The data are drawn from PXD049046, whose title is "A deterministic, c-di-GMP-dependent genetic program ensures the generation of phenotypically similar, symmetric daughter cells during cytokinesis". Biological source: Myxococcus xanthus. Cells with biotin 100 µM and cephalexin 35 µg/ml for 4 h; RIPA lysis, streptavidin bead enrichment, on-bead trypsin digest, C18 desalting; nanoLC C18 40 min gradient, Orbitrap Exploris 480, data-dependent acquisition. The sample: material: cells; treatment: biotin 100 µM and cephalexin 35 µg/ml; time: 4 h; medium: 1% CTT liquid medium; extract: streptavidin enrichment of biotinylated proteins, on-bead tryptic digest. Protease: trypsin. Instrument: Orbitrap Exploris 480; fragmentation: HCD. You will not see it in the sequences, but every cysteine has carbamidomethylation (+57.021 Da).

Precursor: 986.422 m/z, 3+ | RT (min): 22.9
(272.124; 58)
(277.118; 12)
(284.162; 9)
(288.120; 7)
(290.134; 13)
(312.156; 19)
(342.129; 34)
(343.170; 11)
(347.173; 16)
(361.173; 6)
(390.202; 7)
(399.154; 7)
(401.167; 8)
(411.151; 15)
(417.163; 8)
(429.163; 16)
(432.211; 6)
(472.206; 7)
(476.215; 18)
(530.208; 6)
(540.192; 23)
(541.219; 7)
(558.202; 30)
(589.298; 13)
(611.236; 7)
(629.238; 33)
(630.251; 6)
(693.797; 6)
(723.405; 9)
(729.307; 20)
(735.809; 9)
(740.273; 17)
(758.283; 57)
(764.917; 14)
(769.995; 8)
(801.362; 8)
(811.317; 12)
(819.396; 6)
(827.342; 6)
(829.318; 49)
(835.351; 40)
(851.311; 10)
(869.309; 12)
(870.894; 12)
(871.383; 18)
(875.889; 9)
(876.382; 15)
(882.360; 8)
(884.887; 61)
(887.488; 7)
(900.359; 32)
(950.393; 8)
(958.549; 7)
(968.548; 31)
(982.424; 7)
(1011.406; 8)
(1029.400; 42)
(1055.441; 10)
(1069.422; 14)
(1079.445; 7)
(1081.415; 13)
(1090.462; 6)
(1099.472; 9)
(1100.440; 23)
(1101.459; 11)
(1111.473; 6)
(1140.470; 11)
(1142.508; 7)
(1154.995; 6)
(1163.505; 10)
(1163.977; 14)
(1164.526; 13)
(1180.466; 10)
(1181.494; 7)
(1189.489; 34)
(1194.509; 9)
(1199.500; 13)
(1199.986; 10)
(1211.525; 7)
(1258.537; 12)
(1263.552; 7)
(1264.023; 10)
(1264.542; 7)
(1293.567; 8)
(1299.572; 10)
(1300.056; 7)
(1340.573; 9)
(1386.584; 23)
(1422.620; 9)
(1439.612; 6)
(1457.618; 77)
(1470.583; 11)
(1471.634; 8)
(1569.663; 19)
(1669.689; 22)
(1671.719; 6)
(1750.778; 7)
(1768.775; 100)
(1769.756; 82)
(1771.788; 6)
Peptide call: AQFELTEGEHEDAPDVPDESEAEAAEAA - very high
Formula: C123H181N31O54 | Bond coverage: 14 of 27 | Measured neutral mass: 2956.244 Da | Peptide ends: one end was not made by the enzyme | Residues whose order the peaks leave open: A1-F3, T6-E7, G8-H10, E11-D12, P14-D15, P17-E19, S20-E21, A22-E23, E26-A28
Explained peaks: 290.134 (y3) | 361.173 (y4) | 432.211 (y5) | 1189.489 (y12) | 347.173 (b3) | 476.215 (b4) | 589.298 (b5) | 819.396 (b7) | 1142.508 (b10) | 1386.584 (b12) | 693.797 (b12^2) | 1457.618 (b13) | 729.307 (b13^2) | 1669.689 (b15) | 835.351 (b15^2) | 1768.775 (b16) | 884.887 (b16^2) | 1055.441 (b19^2) | 1163.505 (b21^2) | 272.124 (y3-18) | 1439.612 (b13-18) | 1750.778 (b16-18) | 875.889 (b16-18^2) | 876.382 (b16-17^2) | 982.424 (b18-17^2) | 1090.462 (b20-17^2) | 288.120 (int(TEG)) | 312.156 (int(PDV)) | 342.129 (int(PDE)) | 390.202 (int(FEL)) | 399.154 (int(DAPD)) | 401.167 (int(EAEA)) | 417.163 (int(TEGE)) | 429.163 (int(PDES)) | 558.202 (int(PDESE)) | 629.238 (int(PDESEA))